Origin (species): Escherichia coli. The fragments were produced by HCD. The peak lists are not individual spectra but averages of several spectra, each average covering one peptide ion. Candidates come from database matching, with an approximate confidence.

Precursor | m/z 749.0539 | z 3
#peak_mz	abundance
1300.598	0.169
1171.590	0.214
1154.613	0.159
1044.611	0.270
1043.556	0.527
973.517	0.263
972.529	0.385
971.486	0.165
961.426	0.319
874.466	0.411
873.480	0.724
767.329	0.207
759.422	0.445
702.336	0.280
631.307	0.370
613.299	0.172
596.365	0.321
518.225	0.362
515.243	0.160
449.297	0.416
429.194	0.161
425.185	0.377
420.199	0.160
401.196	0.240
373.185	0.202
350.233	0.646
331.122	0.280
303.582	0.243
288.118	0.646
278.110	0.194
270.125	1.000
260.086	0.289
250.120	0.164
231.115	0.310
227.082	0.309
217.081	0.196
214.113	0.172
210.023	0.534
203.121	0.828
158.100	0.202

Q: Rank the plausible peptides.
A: MVSEAIASGDIQAVNYFVAQK(+4.03), probability 0.99

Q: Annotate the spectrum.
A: a_2 (203.121) | internal VN (214.113) | internal SE (217.081) | b_2 (231.115) | internal NY-CO (250.120) | internal SGD (260.086) | internal NY (278.110) | internal SEA (288.118) | internal ASGD (331.122) | y_3 (350.233) | internal SEAI (401.196) | internal NYF (425.185) | y_4 (449.297) | b_5 (518.225) | y_5 (596.365) | b_6-H2O (613.299) | b_6 (631.307) | b_7 (702.336) | y_6 (759.422) | y_7 (873.480) | b_10 (961.426) | y_8 (972.529) | y_8 13C (973.517) | y_9 (1043.556) | y_10-NH3 (1154.613) | y_10 (1171.590)

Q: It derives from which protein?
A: Protein QmcA (qmcA, P0AA53), residues 238 to 258.

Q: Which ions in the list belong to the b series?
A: b2, b5, b6, b7 and b10.

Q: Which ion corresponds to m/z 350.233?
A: The m/z 350.233 peak is y_3, meaning the last 3 residues (AQK), charge 1+.